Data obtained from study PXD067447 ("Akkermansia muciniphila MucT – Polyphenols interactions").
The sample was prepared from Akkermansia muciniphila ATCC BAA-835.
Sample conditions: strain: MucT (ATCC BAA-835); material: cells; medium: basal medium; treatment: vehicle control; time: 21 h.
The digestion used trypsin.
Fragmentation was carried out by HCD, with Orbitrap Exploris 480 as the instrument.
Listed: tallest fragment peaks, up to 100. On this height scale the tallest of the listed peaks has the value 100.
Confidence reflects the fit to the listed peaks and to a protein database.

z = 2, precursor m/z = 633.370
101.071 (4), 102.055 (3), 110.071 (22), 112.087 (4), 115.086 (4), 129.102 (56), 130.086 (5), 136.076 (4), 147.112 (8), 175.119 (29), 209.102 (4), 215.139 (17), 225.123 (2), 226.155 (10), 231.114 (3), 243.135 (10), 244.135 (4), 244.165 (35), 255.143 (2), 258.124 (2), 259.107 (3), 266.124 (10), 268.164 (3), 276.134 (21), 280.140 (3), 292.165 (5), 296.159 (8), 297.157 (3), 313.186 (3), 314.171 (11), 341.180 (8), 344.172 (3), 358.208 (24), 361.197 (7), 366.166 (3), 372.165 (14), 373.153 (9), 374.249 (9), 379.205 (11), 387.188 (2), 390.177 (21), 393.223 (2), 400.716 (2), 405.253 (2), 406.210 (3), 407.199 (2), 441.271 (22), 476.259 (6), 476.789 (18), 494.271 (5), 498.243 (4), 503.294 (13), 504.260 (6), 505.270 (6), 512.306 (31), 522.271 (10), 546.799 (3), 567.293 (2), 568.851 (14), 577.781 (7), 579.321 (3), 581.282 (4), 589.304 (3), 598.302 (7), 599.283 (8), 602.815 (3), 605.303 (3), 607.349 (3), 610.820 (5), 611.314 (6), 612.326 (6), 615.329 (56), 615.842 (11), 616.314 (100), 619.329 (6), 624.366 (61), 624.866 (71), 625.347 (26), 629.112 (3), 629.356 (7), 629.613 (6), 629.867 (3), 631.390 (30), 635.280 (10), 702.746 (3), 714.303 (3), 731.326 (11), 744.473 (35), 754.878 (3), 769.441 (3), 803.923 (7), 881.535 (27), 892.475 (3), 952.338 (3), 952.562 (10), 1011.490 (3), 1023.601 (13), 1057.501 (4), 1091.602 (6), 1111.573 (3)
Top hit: ELAAHLKEAKR
Confidence in the match: 99%
Mods: none; Monoisotopic mass: 1264.7252 Da; Explained intensity: 43%; Source protein: Alpha/beta hydrolase (Amuc_0194, B2UM89); Order not shown by the fragments: A9-K10
Marked peaks: {"624.87": "p-NH3²⁺", "624.37": "p-H2O²⁺", "744.47": "y6", "512.31": "y9²⁺", "631.39": "y5", "175.12": "y1", "881.54": "y7", "441.27": "y7²⁺", "110.07": "immonium H", "476.79": "y8²⁺", "215.14": "a2", "568.85": "y10²⁺", "503.29": "y4", "1023.60": "y9", "314.17": "b3", "522.27": "b5", "243.14": "b2", "952.56": "y8", "374.25": "y3", "296.16": "b3-H2O", "504.26": "b5-H2O", "494.27": "a5", "209.10": "AH internal", "112.09": "immonium R-NH3", "102.06": "a1", "892.48": "b8", "280.14": "AAH internal", "393.22": "LAAH internal", "225.12": "b2-H2O"}